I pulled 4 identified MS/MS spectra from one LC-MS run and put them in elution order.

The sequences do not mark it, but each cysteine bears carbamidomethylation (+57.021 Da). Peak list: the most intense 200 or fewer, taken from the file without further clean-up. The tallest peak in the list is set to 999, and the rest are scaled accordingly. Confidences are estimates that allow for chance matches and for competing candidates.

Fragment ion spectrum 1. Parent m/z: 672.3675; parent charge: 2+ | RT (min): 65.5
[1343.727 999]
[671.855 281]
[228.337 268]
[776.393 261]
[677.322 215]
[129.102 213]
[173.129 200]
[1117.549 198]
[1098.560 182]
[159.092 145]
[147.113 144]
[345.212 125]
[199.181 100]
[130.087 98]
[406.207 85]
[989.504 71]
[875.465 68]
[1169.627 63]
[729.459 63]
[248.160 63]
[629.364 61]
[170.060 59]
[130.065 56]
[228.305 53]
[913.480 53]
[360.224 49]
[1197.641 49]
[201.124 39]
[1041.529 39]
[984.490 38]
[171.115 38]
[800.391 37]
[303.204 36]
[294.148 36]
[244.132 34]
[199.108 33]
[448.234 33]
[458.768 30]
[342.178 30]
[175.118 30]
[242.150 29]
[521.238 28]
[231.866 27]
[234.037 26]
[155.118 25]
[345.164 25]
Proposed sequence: LLGANVVGVDSGSR
Certainty: very high, 99%
Matched intensity: 45%; Order not fixed by the main ion series: G3-A4, G8-V9, S11-S13
Annotation: 175.118 (y1), 199.181 (a2), 242.150 (internal LGA), 342.178 (internal GANV), 406.207 (y4), 521.238 (y5), 677.322 (y7), 776.393 (y8), 875.465 (y9), 989.504 (y10), 1117.549 (y12), 1169.627 (b13), 1343.727 (parent)

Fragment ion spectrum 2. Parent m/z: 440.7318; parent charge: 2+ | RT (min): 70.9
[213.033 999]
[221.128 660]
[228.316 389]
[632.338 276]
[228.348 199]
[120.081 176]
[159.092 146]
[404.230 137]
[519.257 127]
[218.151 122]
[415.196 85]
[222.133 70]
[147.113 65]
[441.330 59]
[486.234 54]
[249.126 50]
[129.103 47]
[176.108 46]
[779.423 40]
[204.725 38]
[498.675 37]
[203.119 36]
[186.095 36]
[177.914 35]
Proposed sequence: TFIDWAK
Certainty: very high, 99%
Matched intensity: 52%; Order not fixed by the main ion series: none
Annotation: 120.081 (F immonium), 129.103 (y1-H2O), 147.113 (y1), 159.092 (W immonium), 218.151 (y2), 221.128 (a2), 222.133 (a2 M+1), 249.126 (b2), 404.230 (y3), 415.196 (internal IDW), 486.234 (internal IDWA), 519.257 (y4), 632.338 (y5), 779.423 (y6)

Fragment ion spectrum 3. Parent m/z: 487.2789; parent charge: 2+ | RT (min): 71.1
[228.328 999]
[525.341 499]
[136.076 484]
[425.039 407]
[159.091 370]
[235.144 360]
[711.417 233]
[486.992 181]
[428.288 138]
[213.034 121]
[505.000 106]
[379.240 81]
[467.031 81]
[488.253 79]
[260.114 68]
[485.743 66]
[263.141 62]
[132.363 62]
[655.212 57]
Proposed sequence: YVWPPIAK
Certainty: high, 90%
Matched intensity: 48%; Order not fixed by the main ion series: Y1-V2, P5-K8
Annotation: 136.076 (Y immonium), 159.091 (W immonium), 235.144 (a2), 263.141 (b2), 428.288 (y4), 525.341 (y5), 711.417 (y6)

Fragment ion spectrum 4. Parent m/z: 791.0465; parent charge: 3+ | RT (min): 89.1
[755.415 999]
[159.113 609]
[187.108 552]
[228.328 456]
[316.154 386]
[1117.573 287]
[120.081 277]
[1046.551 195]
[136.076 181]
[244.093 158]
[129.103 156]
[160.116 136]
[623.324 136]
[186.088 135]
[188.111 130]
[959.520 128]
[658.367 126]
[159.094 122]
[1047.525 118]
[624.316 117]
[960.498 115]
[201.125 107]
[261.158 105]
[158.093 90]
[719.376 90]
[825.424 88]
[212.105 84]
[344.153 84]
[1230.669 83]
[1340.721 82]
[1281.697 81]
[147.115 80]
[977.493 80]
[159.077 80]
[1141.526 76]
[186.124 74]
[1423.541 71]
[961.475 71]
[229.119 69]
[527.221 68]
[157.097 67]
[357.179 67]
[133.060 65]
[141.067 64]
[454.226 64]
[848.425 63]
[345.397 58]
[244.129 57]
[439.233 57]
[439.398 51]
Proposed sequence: NAGTFGCFNTAIASGFPNLANAR
Certainty: high, 90%
Matched intensity: 31%; Order not fixed by the main ion series: N1-A2, G3-T4, F5-A11, G15-F16, N18-R23
Annotation: 120.081 (F immonium), 158.093 (a2), 186.088 (b2), 344.153 (b4), 658.367 (y6), 755.415 (y7), 959.520 (y9), 1046.551 (y10), 1117.573 (y11), 1230.669 (y12)

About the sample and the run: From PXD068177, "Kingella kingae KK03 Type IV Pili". Taxon: Kingella kingae PYKK081. Proteomic identification of proteins in purified type IV pili from wild-type Kingella kingae strain KK03, used to find the minor pilins that make up the pilus. A single pilus preparation was analysed; the rest of the study used genetics, adherence, motility and transformation assays. Pili sheared from plate-grown bacteria, ultracentrifuged and ammonium sulfate precipitated; PreOmics iST in-solution LysC/trypsin digestion; nano UPLC on Orbitrap Exploris 480, data-dependent acquisition; MaxQuant search. The sample: strain: KK03; genotype: wild type; material: purified type IV pili; medium: chocolate agar. Protease: trypsin. The peptides were measured on Orbitrap Exploris 480.